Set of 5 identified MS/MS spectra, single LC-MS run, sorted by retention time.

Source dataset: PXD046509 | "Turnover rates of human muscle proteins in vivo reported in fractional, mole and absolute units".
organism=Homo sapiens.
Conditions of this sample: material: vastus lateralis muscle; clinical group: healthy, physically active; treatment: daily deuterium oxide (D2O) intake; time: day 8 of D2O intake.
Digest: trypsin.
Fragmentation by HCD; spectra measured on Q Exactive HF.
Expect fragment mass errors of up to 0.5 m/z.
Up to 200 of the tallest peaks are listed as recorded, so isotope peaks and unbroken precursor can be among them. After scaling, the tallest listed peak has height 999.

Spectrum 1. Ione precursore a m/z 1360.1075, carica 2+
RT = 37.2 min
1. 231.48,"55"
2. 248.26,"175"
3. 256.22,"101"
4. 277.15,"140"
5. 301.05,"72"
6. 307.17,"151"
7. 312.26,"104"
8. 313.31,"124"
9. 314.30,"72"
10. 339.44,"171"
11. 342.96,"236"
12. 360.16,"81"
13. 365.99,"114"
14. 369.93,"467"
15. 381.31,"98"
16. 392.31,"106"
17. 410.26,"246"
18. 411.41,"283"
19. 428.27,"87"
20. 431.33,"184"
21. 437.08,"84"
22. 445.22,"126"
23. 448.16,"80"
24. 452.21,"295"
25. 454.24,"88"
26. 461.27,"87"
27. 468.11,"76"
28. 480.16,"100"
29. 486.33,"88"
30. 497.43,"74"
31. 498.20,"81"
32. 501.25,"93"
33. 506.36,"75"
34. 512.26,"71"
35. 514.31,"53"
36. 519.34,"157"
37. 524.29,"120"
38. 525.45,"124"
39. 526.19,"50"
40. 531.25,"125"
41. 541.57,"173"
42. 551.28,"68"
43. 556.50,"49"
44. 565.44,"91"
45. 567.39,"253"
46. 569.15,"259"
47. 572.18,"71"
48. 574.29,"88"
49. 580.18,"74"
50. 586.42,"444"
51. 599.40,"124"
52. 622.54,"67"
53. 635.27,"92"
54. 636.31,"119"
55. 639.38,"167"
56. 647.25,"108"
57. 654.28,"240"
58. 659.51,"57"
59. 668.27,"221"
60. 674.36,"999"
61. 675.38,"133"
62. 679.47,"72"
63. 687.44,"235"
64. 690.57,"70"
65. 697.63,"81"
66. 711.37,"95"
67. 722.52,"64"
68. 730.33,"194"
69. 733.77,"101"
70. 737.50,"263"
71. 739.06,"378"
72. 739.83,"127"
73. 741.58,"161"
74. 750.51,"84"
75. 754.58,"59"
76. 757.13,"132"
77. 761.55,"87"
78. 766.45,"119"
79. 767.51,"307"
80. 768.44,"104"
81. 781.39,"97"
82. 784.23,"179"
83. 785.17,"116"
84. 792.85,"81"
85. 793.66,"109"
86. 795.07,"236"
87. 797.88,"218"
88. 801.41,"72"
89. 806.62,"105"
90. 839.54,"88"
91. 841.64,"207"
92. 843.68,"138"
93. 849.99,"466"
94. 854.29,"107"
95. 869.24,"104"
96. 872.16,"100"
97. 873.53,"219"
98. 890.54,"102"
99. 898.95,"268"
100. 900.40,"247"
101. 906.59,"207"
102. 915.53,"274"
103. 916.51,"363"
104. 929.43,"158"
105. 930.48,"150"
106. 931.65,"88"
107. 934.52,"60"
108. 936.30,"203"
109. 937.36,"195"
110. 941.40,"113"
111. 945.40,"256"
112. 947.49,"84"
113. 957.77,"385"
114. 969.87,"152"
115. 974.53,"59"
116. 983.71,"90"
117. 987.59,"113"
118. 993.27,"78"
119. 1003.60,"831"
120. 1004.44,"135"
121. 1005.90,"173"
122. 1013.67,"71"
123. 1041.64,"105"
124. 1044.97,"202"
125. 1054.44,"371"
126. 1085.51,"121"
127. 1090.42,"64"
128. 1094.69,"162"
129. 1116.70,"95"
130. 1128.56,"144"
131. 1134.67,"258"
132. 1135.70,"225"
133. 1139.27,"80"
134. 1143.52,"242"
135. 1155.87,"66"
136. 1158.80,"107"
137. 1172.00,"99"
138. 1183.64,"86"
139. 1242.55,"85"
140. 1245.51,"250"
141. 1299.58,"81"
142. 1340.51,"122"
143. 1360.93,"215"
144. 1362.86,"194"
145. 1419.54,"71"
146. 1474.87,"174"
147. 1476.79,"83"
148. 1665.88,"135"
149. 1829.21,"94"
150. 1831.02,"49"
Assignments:
248.26,y2+
312.26,b3-H2O+
445.22,b4+
506.36,y4+
674.36,y6+
675.38,y6+ 13C
890.54,b9+
916.51,y10+
987.59,b10+
1003.60,y11+
1004.44,y11+ 13C
1134.67,y12+
1135.70,y12+ 13C
1474.87,y15+
Plausible peptides:
  LSEDGTTVSPAADNPEMSGGGAPAEETK at M+1, probability 90%
Modifications: none
Calculated monoisotopic mass: 2717.1974 Da
Explained intensity: 16%
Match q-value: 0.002

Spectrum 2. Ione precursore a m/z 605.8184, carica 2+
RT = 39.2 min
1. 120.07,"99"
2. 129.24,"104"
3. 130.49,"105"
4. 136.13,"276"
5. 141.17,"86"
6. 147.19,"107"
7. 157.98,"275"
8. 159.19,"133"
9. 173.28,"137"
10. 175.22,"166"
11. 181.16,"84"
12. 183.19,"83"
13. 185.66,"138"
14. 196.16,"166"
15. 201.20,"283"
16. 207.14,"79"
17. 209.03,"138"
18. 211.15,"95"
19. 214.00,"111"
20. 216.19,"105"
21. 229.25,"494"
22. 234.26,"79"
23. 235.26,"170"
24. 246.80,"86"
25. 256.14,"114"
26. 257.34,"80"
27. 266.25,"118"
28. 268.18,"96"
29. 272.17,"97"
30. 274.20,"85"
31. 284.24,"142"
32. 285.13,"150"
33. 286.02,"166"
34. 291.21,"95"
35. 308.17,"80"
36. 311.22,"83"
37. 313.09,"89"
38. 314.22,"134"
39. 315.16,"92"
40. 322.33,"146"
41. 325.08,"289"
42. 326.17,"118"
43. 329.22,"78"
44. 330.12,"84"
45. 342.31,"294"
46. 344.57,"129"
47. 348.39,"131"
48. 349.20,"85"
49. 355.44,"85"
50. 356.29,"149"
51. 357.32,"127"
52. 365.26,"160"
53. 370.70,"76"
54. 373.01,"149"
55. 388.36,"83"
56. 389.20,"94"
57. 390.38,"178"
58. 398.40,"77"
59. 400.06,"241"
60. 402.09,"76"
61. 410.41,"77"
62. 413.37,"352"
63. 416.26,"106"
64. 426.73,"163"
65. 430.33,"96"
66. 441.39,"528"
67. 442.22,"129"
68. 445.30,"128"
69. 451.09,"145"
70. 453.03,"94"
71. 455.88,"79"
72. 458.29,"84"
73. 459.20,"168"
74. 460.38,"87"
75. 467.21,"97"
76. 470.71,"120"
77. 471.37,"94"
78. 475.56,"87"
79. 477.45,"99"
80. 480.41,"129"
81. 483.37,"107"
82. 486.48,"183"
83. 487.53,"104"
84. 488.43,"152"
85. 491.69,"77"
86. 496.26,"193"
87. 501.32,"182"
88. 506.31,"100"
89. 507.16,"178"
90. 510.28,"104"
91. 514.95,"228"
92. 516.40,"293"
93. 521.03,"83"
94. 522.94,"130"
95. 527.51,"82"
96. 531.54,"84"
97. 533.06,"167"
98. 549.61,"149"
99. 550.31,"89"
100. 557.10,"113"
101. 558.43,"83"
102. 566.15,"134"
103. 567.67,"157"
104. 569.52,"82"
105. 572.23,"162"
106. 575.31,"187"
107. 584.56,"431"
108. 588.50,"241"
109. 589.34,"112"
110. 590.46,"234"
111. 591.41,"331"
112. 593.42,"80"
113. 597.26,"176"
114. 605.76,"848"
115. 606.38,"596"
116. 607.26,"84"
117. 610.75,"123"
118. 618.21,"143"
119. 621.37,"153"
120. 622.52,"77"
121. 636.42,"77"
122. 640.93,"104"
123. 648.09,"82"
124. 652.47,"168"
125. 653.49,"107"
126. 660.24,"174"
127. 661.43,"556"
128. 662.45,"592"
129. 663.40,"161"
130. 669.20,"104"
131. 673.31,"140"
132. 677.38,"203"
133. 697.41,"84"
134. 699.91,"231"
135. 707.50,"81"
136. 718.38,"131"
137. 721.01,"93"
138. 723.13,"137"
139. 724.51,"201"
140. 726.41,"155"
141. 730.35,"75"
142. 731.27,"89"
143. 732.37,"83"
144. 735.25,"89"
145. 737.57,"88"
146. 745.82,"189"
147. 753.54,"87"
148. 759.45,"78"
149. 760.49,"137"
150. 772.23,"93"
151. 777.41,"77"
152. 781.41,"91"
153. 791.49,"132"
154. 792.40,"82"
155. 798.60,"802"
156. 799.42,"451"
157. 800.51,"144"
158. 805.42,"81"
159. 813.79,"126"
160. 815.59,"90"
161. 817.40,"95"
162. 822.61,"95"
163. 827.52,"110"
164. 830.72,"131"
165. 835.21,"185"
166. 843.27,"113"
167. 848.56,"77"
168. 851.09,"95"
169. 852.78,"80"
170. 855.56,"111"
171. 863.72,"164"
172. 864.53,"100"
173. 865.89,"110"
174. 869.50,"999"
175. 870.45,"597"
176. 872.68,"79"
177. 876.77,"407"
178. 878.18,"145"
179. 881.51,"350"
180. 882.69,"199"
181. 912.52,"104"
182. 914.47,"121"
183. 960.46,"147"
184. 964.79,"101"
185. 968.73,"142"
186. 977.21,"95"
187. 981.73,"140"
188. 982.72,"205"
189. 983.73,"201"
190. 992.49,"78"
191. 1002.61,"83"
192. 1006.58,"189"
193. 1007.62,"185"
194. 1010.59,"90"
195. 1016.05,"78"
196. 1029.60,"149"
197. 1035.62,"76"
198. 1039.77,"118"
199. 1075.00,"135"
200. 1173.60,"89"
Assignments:
175.22,y1+
201.20,a2+
229.25,b2+
342.31,b3+
413.37,b4+
477.45,y4+
550.31,b5+
590.46,y5+
593.42,a6+
621.37,b6+
622.52,b6+ 13C
661.43,y6+
798.60,y7+
799.42,y7+ 13C
869.50,y8+
870.45,y8+ 13C
982.72,y9+
1035.62,y10-H2O+
Plausible peptides:
  (+43.01)-NALAHALQSSR, probability 85%
Modifications: carbamylation on the N-terminus
Calculated monoisotopic mass: 1209.6214 Da
Explained intensity: 19%
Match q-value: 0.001

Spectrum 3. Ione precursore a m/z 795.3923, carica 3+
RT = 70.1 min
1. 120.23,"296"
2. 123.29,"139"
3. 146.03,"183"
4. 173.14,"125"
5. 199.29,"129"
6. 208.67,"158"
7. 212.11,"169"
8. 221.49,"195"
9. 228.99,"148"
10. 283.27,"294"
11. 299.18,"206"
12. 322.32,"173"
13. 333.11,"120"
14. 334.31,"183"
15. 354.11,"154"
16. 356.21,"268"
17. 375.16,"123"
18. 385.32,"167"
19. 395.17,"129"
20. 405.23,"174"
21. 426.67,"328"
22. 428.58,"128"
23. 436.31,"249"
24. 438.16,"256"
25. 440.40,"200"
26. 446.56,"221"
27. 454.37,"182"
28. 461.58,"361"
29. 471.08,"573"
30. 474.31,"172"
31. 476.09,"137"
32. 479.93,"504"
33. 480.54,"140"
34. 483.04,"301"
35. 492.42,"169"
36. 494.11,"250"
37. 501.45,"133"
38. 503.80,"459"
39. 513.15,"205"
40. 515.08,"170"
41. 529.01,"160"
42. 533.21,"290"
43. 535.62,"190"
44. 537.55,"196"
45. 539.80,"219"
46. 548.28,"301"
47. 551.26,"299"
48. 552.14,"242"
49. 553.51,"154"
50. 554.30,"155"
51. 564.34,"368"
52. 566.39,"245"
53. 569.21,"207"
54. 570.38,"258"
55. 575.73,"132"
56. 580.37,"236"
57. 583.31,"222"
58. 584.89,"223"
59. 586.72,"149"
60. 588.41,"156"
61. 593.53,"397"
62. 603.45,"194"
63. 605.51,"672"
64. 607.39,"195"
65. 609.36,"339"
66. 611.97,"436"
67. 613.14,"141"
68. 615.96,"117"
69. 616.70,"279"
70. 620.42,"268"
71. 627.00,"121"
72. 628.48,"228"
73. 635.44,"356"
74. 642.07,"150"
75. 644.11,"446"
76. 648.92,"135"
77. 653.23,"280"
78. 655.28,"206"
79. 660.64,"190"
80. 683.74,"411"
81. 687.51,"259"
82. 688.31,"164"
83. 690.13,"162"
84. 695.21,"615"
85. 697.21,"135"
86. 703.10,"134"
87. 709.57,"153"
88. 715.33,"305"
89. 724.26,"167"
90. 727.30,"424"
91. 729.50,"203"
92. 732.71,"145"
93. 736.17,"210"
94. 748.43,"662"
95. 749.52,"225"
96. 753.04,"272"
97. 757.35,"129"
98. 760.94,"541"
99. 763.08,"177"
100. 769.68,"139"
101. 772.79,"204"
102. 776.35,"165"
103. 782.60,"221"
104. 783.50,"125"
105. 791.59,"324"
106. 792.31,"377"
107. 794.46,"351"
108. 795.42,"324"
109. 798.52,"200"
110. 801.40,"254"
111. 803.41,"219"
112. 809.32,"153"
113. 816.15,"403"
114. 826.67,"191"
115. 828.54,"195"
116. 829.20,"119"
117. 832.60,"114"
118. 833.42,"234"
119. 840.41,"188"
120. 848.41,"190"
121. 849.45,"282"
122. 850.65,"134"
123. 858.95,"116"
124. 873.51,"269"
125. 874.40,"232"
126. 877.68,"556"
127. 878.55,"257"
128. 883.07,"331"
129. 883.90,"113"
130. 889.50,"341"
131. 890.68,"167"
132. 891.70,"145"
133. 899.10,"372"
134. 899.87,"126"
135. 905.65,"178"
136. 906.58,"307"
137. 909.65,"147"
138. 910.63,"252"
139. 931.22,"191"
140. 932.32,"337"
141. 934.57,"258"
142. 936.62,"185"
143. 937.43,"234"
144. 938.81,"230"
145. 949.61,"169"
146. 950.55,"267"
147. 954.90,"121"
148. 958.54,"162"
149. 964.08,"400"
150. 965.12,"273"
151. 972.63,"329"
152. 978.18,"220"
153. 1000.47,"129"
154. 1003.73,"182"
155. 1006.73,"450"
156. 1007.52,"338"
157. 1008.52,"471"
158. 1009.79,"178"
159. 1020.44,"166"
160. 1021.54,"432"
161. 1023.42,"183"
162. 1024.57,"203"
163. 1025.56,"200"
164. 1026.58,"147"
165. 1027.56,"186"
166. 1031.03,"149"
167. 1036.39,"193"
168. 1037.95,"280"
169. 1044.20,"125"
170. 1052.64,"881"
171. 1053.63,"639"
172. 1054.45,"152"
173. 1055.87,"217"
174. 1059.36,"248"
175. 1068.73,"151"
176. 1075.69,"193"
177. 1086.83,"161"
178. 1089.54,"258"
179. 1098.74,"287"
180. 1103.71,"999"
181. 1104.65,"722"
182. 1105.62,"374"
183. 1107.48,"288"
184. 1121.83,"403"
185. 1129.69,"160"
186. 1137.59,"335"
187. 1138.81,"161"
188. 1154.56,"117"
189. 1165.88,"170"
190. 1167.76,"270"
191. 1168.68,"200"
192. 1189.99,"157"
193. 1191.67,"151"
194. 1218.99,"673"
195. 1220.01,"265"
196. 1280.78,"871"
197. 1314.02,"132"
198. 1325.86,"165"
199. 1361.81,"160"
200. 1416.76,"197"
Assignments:
120.23,imm(F)
322.32,y2+
564.34,y4+
628.48,b5-H2O+
635.44,y5+
832.60,b7+
877.68,y7+
878.55,y7+ 13C
889.50,b8+
890.68,b8+ 13C
910.63,b16++
1006.73,y8+
1052.64,b9+
1053.63,b9+ 13C
1103.71,y9+
1104.65,y9+ 13C
1280.78,b11+
Plausible peptides:
  IFDRNADGYIDPEELAEIFR at M+1, probability 99%
Modifications: none
Calculated monoisotopic mass: 2382.1492 Da
Explained intensity: 15%
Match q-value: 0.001

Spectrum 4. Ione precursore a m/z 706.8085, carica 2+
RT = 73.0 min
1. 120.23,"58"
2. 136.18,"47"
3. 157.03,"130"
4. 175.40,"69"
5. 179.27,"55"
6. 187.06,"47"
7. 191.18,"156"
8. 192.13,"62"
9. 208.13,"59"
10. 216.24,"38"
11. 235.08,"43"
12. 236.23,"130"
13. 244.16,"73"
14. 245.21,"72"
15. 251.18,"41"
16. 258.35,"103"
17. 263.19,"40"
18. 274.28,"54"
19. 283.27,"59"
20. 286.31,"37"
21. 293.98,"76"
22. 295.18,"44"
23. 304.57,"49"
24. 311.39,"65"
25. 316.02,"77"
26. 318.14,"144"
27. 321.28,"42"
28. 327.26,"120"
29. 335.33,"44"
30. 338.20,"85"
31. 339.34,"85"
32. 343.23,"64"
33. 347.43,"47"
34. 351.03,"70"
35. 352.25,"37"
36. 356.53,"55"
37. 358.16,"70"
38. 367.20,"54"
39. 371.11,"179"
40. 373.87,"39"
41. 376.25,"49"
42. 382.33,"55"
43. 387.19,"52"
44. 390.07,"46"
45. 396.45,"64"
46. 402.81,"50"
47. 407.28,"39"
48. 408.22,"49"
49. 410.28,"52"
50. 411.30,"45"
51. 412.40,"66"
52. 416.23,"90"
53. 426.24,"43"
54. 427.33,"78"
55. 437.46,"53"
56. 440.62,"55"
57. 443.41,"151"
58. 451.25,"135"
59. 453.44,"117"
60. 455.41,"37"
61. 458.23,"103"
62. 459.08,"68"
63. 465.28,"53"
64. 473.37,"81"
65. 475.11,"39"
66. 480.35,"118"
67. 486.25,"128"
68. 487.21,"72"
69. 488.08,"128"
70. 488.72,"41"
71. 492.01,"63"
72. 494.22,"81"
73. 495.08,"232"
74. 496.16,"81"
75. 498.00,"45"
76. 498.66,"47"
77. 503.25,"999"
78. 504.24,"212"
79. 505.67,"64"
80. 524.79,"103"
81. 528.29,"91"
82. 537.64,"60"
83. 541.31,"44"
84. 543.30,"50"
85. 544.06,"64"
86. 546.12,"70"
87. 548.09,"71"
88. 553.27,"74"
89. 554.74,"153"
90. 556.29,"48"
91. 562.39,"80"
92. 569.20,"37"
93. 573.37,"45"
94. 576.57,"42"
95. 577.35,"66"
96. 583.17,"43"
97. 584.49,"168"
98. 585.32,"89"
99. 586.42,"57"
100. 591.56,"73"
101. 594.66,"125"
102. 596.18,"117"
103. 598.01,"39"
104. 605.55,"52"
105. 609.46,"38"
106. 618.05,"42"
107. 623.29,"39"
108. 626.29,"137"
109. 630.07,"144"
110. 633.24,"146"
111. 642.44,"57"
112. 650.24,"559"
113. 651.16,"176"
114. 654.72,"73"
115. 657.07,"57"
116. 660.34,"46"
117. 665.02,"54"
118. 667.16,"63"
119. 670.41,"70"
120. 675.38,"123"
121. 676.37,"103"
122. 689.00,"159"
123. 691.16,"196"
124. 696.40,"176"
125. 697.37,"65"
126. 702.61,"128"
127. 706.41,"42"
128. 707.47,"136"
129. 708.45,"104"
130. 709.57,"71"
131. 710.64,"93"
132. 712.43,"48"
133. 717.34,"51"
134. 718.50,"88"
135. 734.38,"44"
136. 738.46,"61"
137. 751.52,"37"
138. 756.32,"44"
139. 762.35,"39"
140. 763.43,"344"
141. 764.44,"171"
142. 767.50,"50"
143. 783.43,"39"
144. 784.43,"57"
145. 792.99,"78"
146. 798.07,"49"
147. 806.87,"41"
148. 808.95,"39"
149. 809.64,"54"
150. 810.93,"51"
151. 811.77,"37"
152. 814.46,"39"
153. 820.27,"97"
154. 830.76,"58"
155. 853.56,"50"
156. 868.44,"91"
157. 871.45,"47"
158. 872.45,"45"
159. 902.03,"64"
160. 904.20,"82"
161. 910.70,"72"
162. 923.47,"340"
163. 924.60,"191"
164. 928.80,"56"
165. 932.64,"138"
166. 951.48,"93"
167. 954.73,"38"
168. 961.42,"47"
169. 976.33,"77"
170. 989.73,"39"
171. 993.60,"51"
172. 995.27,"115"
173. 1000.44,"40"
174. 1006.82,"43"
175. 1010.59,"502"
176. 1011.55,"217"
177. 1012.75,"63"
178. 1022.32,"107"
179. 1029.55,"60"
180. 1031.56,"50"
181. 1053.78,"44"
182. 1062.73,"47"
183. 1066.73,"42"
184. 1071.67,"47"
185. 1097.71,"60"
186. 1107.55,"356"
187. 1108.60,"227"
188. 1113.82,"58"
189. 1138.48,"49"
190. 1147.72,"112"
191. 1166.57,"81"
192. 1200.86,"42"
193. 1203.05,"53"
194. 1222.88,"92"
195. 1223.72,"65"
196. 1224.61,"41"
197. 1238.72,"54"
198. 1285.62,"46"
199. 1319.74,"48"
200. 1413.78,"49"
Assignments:
191.18,b1+
318.14,y2-NH3+
486.25,y4-NH3+
503.25,y4+
504.24,y4+ 13C
650.24,b5+ or y5+
763.43,y6+
764.44,y6+ 13C
923.47,y7+
924.60,y7+ 13C
1010.59,y8+
1011.55,y8+ 13C
1107.55,y9+
1108.60,y9+ 13C
Plausible peptides:
  (+43.01)-FDPSC(+57.02)LFPAC(+57.02)R, probability 90%
Modifications: carbamylation on the N-terminus, carbamidomethylation on C5 and carbamidomethylation on C10
Calculated monoisotopic mass: 1411.6013 Da
Explained intensity: 26%
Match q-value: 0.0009

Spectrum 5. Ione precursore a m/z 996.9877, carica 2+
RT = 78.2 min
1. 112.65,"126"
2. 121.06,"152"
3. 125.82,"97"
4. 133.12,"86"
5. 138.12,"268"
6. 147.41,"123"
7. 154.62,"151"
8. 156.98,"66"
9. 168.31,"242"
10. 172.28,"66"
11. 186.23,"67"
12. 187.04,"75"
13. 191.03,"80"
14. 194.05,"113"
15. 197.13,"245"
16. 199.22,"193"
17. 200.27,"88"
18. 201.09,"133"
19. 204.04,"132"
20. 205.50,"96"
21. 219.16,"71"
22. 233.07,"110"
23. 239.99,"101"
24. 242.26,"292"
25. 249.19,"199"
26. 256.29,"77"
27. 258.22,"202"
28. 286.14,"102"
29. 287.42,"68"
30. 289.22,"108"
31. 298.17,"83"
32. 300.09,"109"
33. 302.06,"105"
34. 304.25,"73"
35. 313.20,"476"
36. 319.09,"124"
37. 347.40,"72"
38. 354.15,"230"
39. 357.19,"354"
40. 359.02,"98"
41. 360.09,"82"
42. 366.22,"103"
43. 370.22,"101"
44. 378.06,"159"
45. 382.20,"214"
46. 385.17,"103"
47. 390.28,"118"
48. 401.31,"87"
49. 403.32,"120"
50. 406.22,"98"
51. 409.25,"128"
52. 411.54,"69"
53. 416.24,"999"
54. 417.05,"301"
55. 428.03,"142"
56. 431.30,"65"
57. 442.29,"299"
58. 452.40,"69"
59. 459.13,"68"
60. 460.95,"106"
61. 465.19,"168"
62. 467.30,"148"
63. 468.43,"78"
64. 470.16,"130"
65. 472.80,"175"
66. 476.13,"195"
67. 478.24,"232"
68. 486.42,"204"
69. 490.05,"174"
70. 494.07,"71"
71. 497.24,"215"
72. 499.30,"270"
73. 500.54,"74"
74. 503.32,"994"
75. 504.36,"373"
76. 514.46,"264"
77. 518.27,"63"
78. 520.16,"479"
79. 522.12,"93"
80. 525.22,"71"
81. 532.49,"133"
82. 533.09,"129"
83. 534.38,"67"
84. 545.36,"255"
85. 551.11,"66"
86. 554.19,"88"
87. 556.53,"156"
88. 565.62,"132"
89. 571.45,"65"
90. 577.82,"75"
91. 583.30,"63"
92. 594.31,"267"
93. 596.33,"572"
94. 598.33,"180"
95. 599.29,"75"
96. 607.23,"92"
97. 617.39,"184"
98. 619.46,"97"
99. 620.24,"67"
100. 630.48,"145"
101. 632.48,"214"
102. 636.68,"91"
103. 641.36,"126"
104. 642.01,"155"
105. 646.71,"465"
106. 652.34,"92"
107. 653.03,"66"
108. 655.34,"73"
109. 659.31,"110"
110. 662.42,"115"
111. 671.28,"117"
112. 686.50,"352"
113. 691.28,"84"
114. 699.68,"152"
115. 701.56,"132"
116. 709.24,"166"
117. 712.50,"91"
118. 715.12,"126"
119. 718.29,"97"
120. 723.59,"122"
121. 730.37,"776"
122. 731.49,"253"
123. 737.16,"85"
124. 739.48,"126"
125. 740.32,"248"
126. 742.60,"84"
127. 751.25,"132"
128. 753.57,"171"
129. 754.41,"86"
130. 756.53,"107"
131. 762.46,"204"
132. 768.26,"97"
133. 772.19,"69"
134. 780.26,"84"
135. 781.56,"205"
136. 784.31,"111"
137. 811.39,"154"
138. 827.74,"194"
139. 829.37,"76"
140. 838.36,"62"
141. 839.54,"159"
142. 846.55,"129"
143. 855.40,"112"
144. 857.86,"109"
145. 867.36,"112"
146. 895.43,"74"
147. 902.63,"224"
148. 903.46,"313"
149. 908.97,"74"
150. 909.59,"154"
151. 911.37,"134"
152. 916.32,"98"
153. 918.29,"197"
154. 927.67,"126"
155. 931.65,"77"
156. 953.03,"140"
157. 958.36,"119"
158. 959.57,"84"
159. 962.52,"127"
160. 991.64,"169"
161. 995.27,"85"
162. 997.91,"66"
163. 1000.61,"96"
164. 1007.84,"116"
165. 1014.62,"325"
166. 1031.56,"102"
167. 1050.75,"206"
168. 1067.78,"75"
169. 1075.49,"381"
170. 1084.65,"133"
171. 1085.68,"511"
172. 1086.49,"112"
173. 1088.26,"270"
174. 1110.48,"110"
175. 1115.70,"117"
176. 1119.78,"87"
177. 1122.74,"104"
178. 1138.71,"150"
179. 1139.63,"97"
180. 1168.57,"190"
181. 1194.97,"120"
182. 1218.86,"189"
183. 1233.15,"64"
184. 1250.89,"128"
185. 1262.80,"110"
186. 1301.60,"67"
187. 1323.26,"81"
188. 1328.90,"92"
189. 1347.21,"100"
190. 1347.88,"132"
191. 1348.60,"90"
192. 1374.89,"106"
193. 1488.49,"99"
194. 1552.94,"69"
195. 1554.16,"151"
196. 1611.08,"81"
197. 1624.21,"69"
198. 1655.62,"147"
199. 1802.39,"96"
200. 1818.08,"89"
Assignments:
186.23,y2-H2O+
242.26,b2+
313.20,b3+
319.09,y3+
416.24,y4+
417.05,y4+ 13C
442.29,b4+
499.30,b5+
503.32,y5+
504.36,y5+ 13C
534.38,y11-H2O++
598.33,y6-H2O+
730.37,y7+
731.49,y7+ 13C
1014.62,y10+
1075.49,b10-H2O+
1085.68,y11+
1086.49,y11+ 13C
Plausible peptides:
  (+43.01)-VVAEGFDFANGINISPDGK, probability 90%
Modifications: carbamylation on the N-terminus
Calculated monoisotopic mass: 1991.9589 Da
Explained intensity: 22%
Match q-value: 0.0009